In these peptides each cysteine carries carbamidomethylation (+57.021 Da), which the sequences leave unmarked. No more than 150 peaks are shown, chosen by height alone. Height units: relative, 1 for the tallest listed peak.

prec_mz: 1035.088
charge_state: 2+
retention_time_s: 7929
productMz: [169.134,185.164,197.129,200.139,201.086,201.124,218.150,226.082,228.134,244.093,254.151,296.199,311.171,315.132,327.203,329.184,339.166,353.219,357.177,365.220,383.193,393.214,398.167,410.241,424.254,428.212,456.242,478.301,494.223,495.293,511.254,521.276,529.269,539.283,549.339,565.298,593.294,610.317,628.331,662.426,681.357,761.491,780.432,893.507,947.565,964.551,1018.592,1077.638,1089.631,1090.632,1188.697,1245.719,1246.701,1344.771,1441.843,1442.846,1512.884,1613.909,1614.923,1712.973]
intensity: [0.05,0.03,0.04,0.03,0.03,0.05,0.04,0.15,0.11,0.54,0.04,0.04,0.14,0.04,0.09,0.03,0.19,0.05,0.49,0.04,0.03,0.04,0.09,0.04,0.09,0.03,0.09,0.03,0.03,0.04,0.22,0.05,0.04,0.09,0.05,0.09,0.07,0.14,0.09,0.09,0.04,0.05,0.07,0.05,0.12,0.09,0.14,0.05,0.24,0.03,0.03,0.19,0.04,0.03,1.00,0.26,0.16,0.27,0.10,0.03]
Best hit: ENLVTAPVGVAAGEVIALFAK
Match probability: 0.99
Explained intensity: 74% | Bond coverage: 16 of 20 | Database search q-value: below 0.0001 | From protein: IMP dehydrogenase (guaB, A0ACD4B9H0) | Order not fixed by the main ion series: E1-N2, P7-V8, G13-E14, A20-K21
Matched peaks:
mz,ion
169.13,PV-CO internal
197.13,PV internal
200.14,y2-H2O
201.12,y2-NH3
218.15,y2
226.08,b2-H2O
228.13,NL internal
244.09,b2
254.15,PVG internal
327.20,NLV internal
329.18,a3
339.17,b3-H2O
353.22,PVGV internal
357.18,b3
365.22,y3
424.25,PVGVA internal
456.24,b4
478.30,y4
495.29,PVGVAA internal
539.28,b5-H2O
549.34,y5
610.32,b6-H2O
628.33,b6
662.43,y6
761.49,y7
947.57,y9
1018.59,y10
1089.63,y11
1090.63,y11 isotope
1188.70,y12
1245.72,y13
1441.84,y15
1442.85,y15 isotope
1512.88,y16

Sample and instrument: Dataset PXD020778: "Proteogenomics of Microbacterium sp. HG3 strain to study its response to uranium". Sampled organism(s): Microbacterium sp. Sample details: strain: HG3. Digestion was done with trypsin. Measurements were performed with Q Exactive HF as the instrument.